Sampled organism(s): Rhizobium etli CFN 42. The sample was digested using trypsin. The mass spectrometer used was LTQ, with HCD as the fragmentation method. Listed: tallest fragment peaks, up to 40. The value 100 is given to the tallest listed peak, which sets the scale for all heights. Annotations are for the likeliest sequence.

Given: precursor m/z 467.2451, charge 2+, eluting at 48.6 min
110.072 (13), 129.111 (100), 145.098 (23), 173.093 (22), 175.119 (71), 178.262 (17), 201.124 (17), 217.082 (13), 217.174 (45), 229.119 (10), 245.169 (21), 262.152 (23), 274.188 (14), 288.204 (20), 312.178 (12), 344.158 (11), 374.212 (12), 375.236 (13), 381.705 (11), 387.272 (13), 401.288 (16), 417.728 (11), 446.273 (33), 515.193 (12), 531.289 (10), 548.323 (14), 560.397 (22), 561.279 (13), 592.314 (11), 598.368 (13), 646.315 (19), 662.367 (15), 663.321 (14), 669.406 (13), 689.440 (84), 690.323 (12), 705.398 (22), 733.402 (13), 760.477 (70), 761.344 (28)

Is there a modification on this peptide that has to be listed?
Yes - oxidation on M5.

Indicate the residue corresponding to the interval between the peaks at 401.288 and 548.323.
That is a gap of 147.035, so it matches methionine (M) with oxidation (residue mass 147.035).

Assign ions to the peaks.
{"173.09": "a2", "175.12": "y1", "288.20": "y2", "374.21": "internal M[Oxidation]IL", "401.29": "y3", "515.19": "b5-H2O", "548.32": "y4", "598.37": "y5-CH4SO", "662.37": "y5", "669.41": "y6-CH4SO", "733.40": "y6"}

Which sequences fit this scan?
{"EAANM[Oxidation]ILR": "very strong, 99%"}

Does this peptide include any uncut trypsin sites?
The peptide contains none.